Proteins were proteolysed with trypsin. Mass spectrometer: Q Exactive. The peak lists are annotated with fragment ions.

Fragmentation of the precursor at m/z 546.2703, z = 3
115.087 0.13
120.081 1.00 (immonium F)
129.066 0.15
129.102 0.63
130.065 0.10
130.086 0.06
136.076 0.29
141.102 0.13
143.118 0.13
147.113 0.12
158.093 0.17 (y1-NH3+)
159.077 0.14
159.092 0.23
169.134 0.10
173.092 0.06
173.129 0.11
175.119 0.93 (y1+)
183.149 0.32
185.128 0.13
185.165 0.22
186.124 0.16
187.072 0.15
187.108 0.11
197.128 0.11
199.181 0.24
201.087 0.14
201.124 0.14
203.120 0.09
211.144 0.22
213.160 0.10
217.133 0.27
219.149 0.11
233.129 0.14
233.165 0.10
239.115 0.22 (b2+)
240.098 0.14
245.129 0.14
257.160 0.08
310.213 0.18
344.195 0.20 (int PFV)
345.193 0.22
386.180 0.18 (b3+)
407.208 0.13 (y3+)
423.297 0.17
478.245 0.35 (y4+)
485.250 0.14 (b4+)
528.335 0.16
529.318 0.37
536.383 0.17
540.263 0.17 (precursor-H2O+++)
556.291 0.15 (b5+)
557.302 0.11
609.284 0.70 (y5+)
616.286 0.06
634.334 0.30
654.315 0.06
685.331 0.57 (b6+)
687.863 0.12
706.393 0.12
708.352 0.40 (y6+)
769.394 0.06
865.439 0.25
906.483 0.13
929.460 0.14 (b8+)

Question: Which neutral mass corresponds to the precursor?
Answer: The m/z less the proton mass (1.00728), all multiplied by 3, is 1635.789 Da.

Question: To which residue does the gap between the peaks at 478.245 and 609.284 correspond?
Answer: Subtraction gives 131.039, which matches the residue mass of methionine (M) (131.040).

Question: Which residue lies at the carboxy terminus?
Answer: Arginine, R.

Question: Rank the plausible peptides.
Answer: THFVAEPFVMATMR
Confidence: 99%
Not ruled out: nothing close

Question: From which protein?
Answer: Lipoxygenase family protein (MXAN_1744, Q1DBH9), residues 370 to 383.